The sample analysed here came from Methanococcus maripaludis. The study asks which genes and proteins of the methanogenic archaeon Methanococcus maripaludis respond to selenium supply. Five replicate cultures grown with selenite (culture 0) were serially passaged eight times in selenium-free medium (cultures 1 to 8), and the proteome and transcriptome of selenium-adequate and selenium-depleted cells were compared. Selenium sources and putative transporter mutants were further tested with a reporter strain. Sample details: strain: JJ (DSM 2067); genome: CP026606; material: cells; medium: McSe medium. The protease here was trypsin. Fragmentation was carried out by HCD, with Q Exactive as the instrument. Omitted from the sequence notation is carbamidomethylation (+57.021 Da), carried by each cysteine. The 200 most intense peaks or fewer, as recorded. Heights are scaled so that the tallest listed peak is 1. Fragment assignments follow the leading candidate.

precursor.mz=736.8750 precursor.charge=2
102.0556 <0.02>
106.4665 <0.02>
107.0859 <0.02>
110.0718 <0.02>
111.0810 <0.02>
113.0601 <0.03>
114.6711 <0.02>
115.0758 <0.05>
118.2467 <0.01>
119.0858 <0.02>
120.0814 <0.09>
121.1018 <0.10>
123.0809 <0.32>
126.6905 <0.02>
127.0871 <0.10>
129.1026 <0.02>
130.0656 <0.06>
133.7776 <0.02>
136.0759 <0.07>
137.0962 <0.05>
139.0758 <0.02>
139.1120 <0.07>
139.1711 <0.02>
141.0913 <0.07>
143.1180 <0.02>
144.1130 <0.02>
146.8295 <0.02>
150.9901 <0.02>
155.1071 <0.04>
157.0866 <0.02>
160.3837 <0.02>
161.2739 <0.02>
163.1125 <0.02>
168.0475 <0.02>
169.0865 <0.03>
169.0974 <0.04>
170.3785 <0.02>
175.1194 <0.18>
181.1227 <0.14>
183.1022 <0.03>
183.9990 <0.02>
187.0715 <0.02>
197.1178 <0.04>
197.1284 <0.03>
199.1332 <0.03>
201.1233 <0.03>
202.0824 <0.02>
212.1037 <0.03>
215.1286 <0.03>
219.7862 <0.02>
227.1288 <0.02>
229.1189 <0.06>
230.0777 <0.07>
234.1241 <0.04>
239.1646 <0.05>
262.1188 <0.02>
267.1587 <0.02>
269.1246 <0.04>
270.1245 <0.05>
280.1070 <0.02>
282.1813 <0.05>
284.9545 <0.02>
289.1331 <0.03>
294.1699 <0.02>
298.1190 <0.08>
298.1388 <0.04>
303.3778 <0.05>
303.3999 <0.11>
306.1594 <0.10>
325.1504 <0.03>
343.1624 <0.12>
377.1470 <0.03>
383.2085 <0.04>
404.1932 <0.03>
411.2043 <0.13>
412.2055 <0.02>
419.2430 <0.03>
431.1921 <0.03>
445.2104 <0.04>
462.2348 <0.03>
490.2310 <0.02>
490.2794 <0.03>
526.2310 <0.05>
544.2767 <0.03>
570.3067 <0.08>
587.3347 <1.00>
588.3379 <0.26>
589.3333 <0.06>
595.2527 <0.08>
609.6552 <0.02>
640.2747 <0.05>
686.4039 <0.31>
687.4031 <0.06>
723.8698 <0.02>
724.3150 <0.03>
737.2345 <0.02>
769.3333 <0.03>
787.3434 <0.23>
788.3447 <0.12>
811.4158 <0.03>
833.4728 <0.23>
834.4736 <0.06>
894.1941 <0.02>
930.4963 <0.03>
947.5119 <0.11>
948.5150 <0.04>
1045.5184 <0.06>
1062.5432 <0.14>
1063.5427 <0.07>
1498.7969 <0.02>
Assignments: 587.3347 is y5; 686.4039 is y6; 588.3379 is y5 isotope; 787.3434 is b6; 833.4728 is y7; 175.1194 is y1; 1062.5432 is y9; 411.2043 is b3; 343.1624 is internal-LDN; 788.3447 is b6 isotope; 947.5119 is y8; 306.1594 is y2; 120.0814 is Imm-F; 298.1190 is b2; 570.3067 is y5-NH3; 1063.5427 is y9 isotope; 230.0777 is internal-DN; 1045.5184 is y9-NH3; 834.4736 is y7 isotope; 229.1189 is internal-LD; 687.4031 is y6 isotope; 270.1245 is a2; 282.1813 is internal-PAI; 526.2310 is b4; 640.2747 is b5; 948.5150 is y8 isotope; 383.2085 is a3; 169.0974 is internal-PA; 234.1241 is internal-NF-CO; 377.1470 is internal-DNF; 930.4963 is y8-NH3; 490.2794 is y4; 197.1284 is internal-VP; 419.2430 is y3; 289.1331 is y2-NH3; 769.3333 is b6-H2O; 201.1233 is internal-LD-CO; 412.2055 is b3 isotope; 262.1188 is internal-NF; 280.1070 is b2-H2O; 490.2310 is internal-LDNF; 202.0824 is internal-DN-CO
Match: [-17.0265]-QWLDNFVPAIMR
Chance of being right: 99%
Modifications: cyclisation to pyroglutamate on the N-terminus | Theoretical neutral mass: 1471.7282 Da | Intensity explained: 62% | Order not fixed by the main ion series: Q1-W2